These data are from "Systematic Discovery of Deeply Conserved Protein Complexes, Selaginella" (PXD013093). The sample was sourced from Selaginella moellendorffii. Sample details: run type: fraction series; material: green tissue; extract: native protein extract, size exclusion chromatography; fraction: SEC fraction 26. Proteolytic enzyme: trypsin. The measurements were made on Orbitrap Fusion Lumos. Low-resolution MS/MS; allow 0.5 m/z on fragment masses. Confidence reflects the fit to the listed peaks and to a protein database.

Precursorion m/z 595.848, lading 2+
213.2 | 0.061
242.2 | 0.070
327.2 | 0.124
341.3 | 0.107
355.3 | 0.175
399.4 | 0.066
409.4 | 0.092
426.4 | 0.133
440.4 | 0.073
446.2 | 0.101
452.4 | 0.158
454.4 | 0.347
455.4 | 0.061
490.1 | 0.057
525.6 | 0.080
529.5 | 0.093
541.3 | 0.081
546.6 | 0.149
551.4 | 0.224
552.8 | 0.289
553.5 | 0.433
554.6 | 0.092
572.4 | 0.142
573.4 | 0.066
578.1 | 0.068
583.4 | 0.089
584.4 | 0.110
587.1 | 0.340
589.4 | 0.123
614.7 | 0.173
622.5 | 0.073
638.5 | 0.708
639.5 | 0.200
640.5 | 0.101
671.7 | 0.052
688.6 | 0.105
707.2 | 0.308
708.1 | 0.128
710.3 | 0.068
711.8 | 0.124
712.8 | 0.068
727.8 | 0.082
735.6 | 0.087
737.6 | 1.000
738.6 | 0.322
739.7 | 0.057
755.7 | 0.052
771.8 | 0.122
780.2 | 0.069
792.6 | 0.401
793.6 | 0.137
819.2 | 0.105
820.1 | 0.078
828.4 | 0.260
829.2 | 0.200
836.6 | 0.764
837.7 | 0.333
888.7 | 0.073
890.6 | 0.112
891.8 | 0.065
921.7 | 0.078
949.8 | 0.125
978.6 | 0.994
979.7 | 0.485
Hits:
#1 LGAIVVSVNYR, probability 90%
#2 LGALVVSVNYR, probability 5%
Mods: none
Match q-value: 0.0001
Measured neutral mass: 1189.681 Da
Identified fragments (best match):
213.2 | 0.061 = ?
242.2 | 0.070 = b3
327.2 | 0.124 = ?
341.3 | 0.107 = ?
355.3 | 0.175 = b4
399.4 | 0.066 = ?
409.4 | 0.092 = ?
426.4 | 0.133 = a5
440.4 | 0.073 = ?
446.2 | 0.101 = ?
452.4 | 0.158 = y3
454.4 | 0.347 = b5
455.4 | 0.061 = b5 isotope
490.1 | 0.057 = ?
525.6 | 0.080 = a6
529.5 | 0.093 = ?
541.3 | 0.081 = ?
546.6 | 0.149 = ?
551.4 | 0.224 = y4
552.8 | 0.289 = ?
553.5 | 0.433 = b6
554.6 | 0.092 = b6 isotope
572.4 | 0.142 = ?
573.4 | 0.066 = ?
578.1 | 0.068 = ?
583.4 | 0.089 = ?
584.4 | 0.110 = ?
587.1 | 0.340 = precursor-H2O 2+
589.4 | 0.123 = ?
614.7 | 0.173 = ?
622.5 | 0.073 = b7-H2O
638.5 | 0.708 = y5
639.5 | 0.200 = y5 isotope
640.5 | 0.101 = ?
671.7 | 0.052 = ?
688.6 | 0.105 = ?
707.2 | 0.308 = ?
708.1 | 0.128 = ?
710.3 | 0.068 = ?
711.8 | 0.124 = ?
712.8 | 0.068 = ?
727.8 | 0.082 = ?
735.6 | 0.087 = ?
737.6 | 1.000 = y6
738.6 | 0.322 = y6 isotope
739.7 | 0.057 = ?
755.7 | 0.052 = ?
771.8 | 0.122 = ?
780.2 | 0.069 = ?
792.6 | 0.401 = ?
793.6 | 0.137 = ?
819.2 | 0.105 = ?
820.1 | 0.078 = ?
828.4 | 0.260 = ?
829.2 | 0.200 = ?
836.6 | 0.764 = y7
837.7 | 0.333 = y7 isotope
888.7 | 0.073 = ?
890.6 | 0.112 = ?
891.8 | 0.065 = ?
921.7 | 0.078 = ?
949.8 | 0.125 = y8
978.6 | 0.994 = ?
979.7 | 0.485 = ?